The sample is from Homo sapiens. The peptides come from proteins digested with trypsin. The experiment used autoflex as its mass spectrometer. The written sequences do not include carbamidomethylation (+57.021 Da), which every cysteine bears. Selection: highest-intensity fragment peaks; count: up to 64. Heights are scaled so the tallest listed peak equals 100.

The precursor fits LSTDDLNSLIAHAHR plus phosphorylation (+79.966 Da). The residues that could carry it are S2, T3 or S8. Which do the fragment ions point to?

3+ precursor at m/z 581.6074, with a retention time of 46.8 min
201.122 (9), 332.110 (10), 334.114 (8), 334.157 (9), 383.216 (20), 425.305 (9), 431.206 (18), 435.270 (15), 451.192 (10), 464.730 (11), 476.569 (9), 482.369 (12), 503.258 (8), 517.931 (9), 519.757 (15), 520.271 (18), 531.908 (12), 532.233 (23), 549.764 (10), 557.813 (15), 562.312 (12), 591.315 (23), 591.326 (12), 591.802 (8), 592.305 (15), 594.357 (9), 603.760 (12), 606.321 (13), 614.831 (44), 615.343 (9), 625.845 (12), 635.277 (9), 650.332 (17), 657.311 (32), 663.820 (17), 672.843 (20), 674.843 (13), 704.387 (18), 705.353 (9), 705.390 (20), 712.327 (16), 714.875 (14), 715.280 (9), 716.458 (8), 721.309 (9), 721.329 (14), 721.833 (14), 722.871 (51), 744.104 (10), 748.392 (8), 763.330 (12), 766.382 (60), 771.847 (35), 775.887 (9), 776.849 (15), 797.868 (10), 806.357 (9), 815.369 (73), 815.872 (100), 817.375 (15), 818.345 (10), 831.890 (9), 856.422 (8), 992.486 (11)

So it is S8: LSTDDLNS[+79.9663]LIAHAHR. Putting the modification on S8 matches b5 at 532.233, y11++ at 663.820 and y12++ at 721.329; putting it on T3 does not. When tested against b5 at 532.233, y11++ at 663.820 and y13++ at 771.847, the placement at S8 holds and the placement at S2 does not.

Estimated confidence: almost certain
Labelled peaks: 383.22 (y3); 520.27 (y4); 591.32 (y5); 704.39 (y6); 549.76 (y9++); 663.82 (y11++); 721.33 (y12++); 771.85 (y13++); 815.37 (y14++); 201.12 (b2); 532.23 (b5); 614.83 (y11-H3PO4++); 712.33 (y12-H2O++); 722.87 (y13-H3PO4++); 763.33 (y13-NH3++); 766.38 (y14-H3PO4++); 806.36 (y14-H2O++); 332.11 (TDD internal); 435.27 (LIAH internal); 721.83 (y12++ M+1); 815.87 (y14++ M+1)